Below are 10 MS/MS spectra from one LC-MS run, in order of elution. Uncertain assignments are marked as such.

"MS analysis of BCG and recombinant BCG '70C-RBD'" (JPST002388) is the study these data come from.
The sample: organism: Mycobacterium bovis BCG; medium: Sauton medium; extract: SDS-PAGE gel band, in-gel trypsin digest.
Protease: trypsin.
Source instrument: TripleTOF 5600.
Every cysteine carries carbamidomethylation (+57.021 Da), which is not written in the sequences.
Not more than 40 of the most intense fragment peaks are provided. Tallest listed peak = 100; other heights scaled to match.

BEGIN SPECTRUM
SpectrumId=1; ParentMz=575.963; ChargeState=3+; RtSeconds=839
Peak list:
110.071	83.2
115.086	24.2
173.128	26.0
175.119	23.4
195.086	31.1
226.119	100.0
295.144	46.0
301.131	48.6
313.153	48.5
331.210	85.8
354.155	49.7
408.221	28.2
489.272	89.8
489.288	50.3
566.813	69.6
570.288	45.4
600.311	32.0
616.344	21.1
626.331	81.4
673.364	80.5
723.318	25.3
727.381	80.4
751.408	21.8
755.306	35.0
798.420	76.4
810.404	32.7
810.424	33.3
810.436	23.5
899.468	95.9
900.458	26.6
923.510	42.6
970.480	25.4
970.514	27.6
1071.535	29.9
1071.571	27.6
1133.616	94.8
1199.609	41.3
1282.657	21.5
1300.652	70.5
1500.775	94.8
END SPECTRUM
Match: PQSITGATATATHGTGVR
Probability: 90%
Alternatives: none
Bonds covered: 13 of 17
Order not shown by the fragments: P1-Q2, G6-A7, G14-T15, G16-V17
Matched peaks: imm. H (110.071); y1 (175.119); int HG (195.086); b2 (226.119); b3-18 (295.144); b3 (313.153); y3 (331.210); b4-18 (408.221); y5 (489.272); precursor-17(3+) (570.288); y13(2+) (600.311); y6 (626.331); y7 (727.381); y8 (798.420); b9-17 (810.404); y9 (899.468); y9 13C (900.458); y10 (970.514); y11 (1071.571); y13 (1199.609); y14-18 (1282.657); y14 (1300.652); y16 (1500.775)

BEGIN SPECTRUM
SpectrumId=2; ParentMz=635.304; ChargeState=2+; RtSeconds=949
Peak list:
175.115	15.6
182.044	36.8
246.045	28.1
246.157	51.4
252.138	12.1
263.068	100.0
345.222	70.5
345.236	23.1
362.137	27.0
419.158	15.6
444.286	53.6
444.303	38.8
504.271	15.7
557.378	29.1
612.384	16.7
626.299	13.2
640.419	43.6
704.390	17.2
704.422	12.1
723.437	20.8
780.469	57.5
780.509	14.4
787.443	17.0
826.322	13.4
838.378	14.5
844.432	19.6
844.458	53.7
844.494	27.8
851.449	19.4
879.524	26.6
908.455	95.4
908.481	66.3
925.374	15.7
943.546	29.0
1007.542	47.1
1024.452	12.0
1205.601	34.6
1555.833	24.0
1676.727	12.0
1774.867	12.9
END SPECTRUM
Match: DM(ox)VGMM(diox)IVVAR
Probability: 65%
Alternatives: DM(ox)VGM(diox)MIVVAR - 25%
Same sequence; the site is what is uncertain.
Matched peaks (top candidate): y1 (175.115); y2 (246.157); b2 (263.068); y3 (345.222); b3 (362.137); b4 (419.158); y4 (444.286); y9(2+) (504.271); y5 (557.378); precursor-18(2+) (626.299); b7 (826.322); y7 (851.449); y8 (908.481); b8 (925.374); y9 (1007.542); b9 (1024.452)

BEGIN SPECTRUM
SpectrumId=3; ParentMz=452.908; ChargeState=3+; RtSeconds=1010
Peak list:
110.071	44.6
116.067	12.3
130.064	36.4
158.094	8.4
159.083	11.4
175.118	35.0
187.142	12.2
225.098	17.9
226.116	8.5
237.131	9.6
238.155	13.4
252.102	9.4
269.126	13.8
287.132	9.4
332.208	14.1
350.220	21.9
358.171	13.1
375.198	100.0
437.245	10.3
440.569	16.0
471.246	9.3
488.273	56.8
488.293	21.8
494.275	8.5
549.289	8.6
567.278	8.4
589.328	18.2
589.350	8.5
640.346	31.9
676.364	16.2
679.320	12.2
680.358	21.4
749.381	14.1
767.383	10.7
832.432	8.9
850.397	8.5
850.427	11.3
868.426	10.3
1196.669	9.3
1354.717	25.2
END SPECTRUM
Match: LVHSGWSTLAER isolated at M+1
Probability: 99%
Alternatives: none
Bonds covered: 8 of 11
Order not shown by the fragments: L1-H3, A10-E11
Matched peaks: imm. H (110.071); y1-17 (158.094); y1 (175.118); int HS (225.098); int VH (237.131); y2-17 (287.132); b3-18 (332.208); b3 (350.220); y3-17 (358.171); y3 (375.198); b4 (437.245); y4-17 (471.246); y4 (488.273); b5 (494.275); y5 (589.328); y6 (676.364); b6 (680.358); b7-18 (749.381); b7 (767.383); b8-18 (850.427); b8 (868.426)

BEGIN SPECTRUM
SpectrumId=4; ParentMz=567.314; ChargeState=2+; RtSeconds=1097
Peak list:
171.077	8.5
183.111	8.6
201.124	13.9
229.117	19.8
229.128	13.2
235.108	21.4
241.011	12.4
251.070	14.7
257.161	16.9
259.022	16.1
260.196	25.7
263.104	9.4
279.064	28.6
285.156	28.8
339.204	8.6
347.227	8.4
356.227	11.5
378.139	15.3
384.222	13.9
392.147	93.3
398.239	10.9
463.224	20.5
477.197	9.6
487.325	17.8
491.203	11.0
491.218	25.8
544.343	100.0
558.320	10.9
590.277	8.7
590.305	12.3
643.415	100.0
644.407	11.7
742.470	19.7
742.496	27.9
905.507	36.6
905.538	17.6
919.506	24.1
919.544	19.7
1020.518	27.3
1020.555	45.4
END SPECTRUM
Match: LDM(diox)VVGGAVLK
Probability: 90%
Alternatives: none
Bonds covered: 7 of 10
Order not shown by the fragments: G7-V9, L10-K11
Matched peaks: a2 (201.124); b2 (229.117); int M(diox)V-28 (235.108); int DM(diox)-28 (251.070); y2 (260.196); int M(diox)V (263.104); int DM(diox) (279.064); int VGGA (285.156); b3 (392.147); a4 (463.224); int DM(diox)VV (477.197); y5 (487.325); b4 (491.218); y6 (544.343); precursor-18(2+) (558.320); b5 (590.277); y7 (643.415); y7 13C (644.407); y8 (742.470); y9 (905.507); y10 (1020.555)

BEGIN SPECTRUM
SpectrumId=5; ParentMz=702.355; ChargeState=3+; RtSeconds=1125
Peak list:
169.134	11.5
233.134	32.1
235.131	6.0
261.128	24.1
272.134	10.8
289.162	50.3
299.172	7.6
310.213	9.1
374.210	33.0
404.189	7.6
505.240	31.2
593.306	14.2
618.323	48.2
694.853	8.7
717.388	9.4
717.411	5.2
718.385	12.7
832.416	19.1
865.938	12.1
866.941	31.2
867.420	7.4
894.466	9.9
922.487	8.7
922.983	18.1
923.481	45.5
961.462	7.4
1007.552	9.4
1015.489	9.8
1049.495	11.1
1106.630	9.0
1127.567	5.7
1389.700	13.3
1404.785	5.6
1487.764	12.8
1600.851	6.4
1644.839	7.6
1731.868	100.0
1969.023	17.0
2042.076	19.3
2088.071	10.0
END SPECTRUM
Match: M(ox)LISQ(deam)RPTLSEDVLTDNR
Probability: 55%
Alternatives: M(ox)LISQRPTLSEDVLTDNR isolated at M+1 - 25%
The extra dalton could be deamidation or an isotope peak.
Matched peaks (top candidate): a2 (233.134); b2 (261.128); y2-17 (272.134); y2 (289.162); b3-64 (310.213); b3 (374.210); y3 (404.189); y4 (505.240); y5 (618.323); b12(2+) (694.853); y6 (717.388); y7 (832.416); y16(2+) (922.983); y8 (961.462); b10-17 (1127.567); b13 (1487.764); b14 (1600.851); y14 (1644.839); y15 (1731.868)

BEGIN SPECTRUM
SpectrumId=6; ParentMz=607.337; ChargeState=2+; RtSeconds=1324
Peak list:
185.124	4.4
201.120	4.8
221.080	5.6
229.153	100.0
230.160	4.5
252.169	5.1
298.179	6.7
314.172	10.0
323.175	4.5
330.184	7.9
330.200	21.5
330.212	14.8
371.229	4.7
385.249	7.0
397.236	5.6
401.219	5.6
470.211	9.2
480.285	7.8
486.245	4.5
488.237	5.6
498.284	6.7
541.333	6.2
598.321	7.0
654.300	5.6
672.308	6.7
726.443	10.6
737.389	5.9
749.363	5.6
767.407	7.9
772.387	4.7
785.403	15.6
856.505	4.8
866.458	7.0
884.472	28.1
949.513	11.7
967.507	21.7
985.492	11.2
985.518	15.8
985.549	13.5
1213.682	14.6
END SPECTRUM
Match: LAESSPSIVTPL
Probability: 99%
Alternatives: none
Bonds covered: 7 of 11
Order not shown by the fragments: L1-A2, P6-S7, P11-L12
Matched peaks: b2 (185.124); int SI (201.120); y2 (229.153); y2 13C (230.160); int PSI (298.179); b3 (314.172); y3 (330.200); b5-18 (470.211); b5 (488.237); int PSIVT (498.284); precursor-18(2+) (598.321); b7-18 (654.300); b7 (672.308); y7 (726.443); b8-18 (767.407); b8 (785.403); b9-18 (866.458); b9 (884.472); b10-18 (967.507); b10 (985.518); precursor (1213.682)

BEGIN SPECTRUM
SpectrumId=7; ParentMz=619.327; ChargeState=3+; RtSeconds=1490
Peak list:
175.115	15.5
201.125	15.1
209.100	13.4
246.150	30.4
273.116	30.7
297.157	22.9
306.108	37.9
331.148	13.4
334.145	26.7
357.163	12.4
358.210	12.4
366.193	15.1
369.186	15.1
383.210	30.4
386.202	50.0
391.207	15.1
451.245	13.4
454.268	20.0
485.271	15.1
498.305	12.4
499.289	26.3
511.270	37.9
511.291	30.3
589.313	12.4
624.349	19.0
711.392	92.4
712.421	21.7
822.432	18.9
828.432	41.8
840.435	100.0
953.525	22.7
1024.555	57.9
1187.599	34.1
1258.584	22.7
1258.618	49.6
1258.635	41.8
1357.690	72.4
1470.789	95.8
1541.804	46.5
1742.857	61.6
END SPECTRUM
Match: ISNALVAM(diox)AIESLGAHAR
Probability: 90%
Alternatives: none
Bonds covered: 17 of 17
Order not shown by the fragments: none
Matched peaks: y1 (175.115); b2 (201.125); int AH (209.100); y2 (246.150); int SNA (273.116); b3-18 (297.157); int AM(diox)A (306.108); int VAM(diox) (334.145); a4 (358.210); y3-17 (366.193); b4-17 (369.186); y3 (383.210); b4 (386.202); y4 (454.268); b5 (499.289); y5 (511.270); y6 (624.349); y7 (711.392); y8-18 (822.432); y16(2+) (828.432); y8 (840.435); y9 (953.525); y10 (1024.555); y11 (1187.599); y12 (1258.618); y13 (1357.690); y14 (1470.789); y15 (1541.804); y17 (1742.857)

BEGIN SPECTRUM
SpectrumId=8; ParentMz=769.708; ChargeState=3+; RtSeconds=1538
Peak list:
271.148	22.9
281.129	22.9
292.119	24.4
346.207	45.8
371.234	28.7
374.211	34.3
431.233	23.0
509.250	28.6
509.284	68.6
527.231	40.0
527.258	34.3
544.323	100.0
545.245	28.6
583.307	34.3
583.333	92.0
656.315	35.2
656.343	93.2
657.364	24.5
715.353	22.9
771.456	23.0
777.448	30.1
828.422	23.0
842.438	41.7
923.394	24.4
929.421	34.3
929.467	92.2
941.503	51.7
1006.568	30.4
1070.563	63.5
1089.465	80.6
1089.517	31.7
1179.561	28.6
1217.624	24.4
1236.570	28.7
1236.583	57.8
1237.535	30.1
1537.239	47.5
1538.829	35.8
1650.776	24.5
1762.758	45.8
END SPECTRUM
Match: VALLM(ox)PNSVEFCCLFYGAAK isolated at M+1
Probability: 90%
Alternatives: none
Bonds covered: 9 of 19
Order not shown by the fragments: V1-M5, P6-S8, C13-L14, G17-K20
Matched peaks: y4 (346.207); int LLM(ox) (374.211); y5 (509.284); b5 (544.323); y9(2+) (545.245); y6 (656.343); b8 (842.438); y8 (929.467); b9 (941.503); b10-64 (1006.568); b10 (1070.563); y9 (1089.465); b11 (1217.624); y10 (1236.570); b14 (1650.776); y15 (1762.758)

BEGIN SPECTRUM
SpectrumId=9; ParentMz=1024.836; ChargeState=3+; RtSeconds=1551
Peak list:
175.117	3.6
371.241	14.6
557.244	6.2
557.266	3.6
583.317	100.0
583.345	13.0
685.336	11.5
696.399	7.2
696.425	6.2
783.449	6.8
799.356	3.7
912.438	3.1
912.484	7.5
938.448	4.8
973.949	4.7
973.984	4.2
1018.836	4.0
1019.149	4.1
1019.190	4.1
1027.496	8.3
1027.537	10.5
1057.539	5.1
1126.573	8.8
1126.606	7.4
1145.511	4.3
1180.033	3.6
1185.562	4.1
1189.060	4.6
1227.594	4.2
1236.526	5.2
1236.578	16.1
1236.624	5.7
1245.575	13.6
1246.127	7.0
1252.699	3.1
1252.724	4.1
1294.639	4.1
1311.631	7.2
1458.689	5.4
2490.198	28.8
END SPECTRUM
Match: ALEGDAKW(ox)VASVEELM(ox)NAVDESIPDPVR
Probability: 70%
Alternatives: none
Matched peaks: y1 (175.117); y3 (371.241); b6 (557.266); y5 (583.317); b7 (685.336); y6 (696.399); y7 (783.449); y8 (912.484); b17(2+) (938.448); b18(2+) (973.949); precursor-18(3+) (1018.836); precursor-17(3+) (1019.149); y9 (1027.496); b10 (1057.539); y10 (1126.573); b21(2+) (1145.511); b22-18(2+) (1180.033); y21-18(2+) (1185.562); b22(2+) (1189.060); b23-18(2+) (1236.578); b23(2+) (1245.575); y12-17 (1294.639); y12 (1311.631); y13 (1458.689); b23 (2490.198)

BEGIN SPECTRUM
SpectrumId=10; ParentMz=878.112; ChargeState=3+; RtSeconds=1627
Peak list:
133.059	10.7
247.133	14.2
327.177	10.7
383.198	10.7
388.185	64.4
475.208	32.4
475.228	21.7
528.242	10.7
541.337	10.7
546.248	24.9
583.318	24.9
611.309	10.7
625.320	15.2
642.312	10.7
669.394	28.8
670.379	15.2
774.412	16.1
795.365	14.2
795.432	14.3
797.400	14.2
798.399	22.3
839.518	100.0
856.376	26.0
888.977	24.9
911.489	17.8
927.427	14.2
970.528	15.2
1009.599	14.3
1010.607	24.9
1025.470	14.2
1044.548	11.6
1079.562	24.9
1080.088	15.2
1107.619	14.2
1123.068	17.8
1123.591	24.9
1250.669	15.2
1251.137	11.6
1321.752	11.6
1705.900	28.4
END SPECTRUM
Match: LNSLLQGGQPVDVAEAIAYFASPASN
Probability: 90%
Alternatives: none
Bonds covered: 11 of 25
Order not shown by the fragments: L1-L5, G7-Q9, P10-V11, D12-V13, A14-I17, Y19-F20, P23-S25
Matched peaks: y1 (133.059); y4 (388.185); y5 (475.208); y6-18 (528.242); b5 (541.337); y6 (546.248); int PVDVAE (611.309); b6 (669.394); y8 (856.376); b9 (911.489); y9 (927.427); b11 (1107.619); b13 (1321.752); b17 (1705.900)